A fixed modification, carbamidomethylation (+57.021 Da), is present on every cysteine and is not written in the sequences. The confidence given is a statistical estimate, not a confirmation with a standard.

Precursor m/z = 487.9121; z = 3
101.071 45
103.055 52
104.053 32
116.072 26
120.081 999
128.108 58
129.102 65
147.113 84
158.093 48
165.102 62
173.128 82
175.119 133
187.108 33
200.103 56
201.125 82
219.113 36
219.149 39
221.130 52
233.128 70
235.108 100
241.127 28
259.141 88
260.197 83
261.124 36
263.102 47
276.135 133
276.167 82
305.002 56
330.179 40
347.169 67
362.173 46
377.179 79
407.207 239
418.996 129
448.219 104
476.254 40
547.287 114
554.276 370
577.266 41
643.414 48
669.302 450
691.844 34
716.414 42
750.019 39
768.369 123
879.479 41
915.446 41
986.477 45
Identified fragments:
- y1 +R, 175.12
- y2 +T, 276.17
- y3 +M, 407.21
- y4 +F, 554.28
- y5 +D, 669.30
- y6 +V, 768.37
- y7 +F, 915.45
- y8 +A, 986.48
- b2 +VT, 201.13
- b4 +FQ, 476.25
- b5 +A, 547.29
- y1-NH3, 158.09
- y2-NH3, 259.14
- b3-H2O, 330.18
- a2, 173.13
- int(QA), 200.10
- int(AF), 219.11
- int(DF-CO), 235.11
- int(DF), 263.10
- int(FQ), 276.14
- int(FQA), 347.17
- int(FVD), 362.17
- int(TFQA), 448.22
- immonium Q, 101.07
- immonium M, 104.05
- immonium F, 120.08
Putative peptide: VTFQAFVDFMTR [high, 99%]
Modified residues: none | Calculated monoisotopic mass: 1460.7122 Da | Mass error: +1.5 ppm | Observed mass: 1460.714 Da | Order taken from the database: V1-T2, F3-Q4

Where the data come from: Proteolysis was carried out with trypsin. Instrument: Q Exactive HF-X; fragmentation: HCD.